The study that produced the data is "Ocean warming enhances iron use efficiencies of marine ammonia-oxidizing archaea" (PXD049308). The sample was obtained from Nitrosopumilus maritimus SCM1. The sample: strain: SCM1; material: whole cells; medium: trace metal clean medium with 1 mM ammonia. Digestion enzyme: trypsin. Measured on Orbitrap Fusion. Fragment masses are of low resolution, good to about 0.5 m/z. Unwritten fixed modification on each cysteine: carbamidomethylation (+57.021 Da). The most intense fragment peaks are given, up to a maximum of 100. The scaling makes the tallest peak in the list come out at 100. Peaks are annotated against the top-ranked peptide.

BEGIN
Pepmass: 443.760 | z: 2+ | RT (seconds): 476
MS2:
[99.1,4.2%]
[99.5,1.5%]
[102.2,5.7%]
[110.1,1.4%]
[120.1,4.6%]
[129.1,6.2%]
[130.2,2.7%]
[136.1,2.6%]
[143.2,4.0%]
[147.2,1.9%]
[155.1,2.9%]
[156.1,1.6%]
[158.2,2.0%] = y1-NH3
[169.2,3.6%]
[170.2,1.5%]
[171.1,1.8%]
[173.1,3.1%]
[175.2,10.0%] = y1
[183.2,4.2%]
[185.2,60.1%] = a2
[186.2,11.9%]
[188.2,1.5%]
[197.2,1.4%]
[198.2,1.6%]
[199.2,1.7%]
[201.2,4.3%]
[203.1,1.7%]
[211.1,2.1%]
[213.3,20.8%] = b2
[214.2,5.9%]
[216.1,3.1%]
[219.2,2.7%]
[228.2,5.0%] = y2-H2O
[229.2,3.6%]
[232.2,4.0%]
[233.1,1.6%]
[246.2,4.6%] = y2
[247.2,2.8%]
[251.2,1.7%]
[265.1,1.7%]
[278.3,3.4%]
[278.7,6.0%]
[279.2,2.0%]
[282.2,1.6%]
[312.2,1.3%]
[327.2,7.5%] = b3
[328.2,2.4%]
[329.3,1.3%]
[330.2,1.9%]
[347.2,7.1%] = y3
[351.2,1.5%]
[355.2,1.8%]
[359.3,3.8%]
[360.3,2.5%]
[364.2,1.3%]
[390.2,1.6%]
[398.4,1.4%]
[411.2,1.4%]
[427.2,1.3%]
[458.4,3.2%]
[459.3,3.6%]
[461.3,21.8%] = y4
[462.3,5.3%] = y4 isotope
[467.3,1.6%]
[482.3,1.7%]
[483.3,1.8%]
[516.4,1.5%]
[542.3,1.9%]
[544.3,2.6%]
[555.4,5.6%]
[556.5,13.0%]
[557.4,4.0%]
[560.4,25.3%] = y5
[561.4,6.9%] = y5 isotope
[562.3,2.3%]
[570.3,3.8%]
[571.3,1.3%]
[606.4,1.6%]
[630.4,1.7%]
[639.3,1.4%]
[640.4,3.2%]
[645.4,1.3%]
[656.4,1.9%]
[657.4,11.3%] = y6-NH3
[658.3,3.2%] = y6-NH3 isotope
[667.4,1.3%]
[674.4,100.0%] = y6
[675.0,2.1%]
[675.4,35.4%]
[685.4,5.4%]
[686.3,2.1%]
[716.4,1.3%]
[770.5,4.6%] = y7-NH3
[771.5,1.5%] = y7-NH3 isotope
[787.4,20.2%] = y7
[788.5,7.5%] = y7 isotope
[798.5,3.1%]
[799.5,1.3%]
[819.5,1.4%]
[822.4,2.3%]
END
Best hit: VLNVNTAR, 0.99
Chemical formula: C37H67N13O12
Backbone bonds with an ion: 7 of 7
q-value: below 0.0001